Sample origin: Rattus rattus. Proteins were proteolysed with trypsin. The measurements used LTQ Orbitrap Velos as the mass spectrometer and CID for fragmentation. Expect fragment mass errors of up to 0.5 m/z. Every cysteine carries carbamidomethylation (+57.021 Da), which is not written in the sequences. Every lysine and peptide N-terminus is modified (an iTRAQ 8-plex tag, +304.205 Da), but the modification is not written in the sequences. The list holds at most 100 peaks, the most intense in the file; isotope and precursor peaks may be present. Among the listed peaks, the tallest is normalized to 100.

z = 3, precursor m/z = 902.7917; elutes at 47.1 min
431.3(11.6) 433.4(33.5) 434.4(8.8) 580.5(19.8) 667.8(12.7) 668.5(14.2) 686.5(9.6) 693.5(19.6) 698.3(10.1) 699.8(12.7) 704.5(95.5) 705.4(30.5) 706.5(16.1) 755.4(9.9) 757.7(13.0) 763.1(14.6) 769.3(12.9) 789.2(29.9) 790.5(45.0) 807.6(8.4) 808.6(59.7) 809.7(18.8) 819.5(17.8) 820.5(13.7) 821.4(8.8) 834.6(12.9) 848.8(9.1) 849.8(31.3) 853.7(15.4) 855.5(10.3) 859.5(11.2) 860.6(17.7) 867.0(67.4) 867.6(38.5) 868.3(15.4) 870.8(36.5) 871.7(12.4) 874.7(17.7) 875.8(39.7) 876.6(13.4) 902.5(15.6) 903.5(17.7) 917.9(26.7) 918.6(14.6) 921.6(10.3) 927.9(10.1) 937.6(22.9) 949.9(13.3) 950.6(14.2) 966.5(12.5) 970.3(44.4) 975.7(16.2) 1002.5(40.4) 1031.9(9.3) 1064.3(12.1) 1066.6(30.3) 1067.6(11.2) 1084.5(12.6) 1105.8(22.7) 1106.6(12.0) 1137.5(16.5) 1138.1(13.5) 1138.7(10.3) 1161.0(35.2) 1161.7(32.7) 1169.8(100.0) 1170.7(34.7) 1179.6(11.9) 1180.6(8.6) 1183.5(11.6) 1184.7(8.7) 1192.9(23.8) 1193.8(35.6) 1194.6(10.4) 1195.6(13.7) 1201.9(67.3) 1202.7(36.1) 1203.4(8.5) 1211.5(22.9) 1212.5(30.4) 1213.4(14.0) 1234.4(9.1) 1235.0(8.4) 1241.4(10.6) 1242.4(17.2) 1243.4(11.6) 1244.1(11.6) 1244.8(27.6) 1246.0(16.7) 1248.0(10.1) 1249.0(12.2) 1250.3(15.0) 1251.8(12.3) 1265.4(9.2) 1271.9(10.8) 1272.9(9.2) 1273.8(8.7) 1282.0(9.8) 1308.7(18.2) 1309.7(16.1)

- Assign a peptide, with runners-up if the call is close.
  QFIDEELEKM[Oxidation]DCIQQR (confident)

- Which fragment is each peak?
  704.5 -> y5, 808.6 -> b4, 790.5 -> b4-H2O, 1002.5 -> b11^2+, 433.4 -> b1, 1161.7 -> b7-H2O, 705.4 -> y5 13C, 1066.6 -> b6, 937.6 -> b5, 580.5 -> b2, 693.5 -> b3, 809.7 -> b4 13C, 1308.7 -> b8, 819.5 -> y6, 1309.7 -> b8 13C, 966.5 -> y7, 1064.3 -> y14^2+, 1179.6 -> b7, 431.3 -> y3, 1067.6 -> b6 13C, 1138.7 -> b13^2+, 434.4 -> b1 13C, 1180.6 -> b7 13C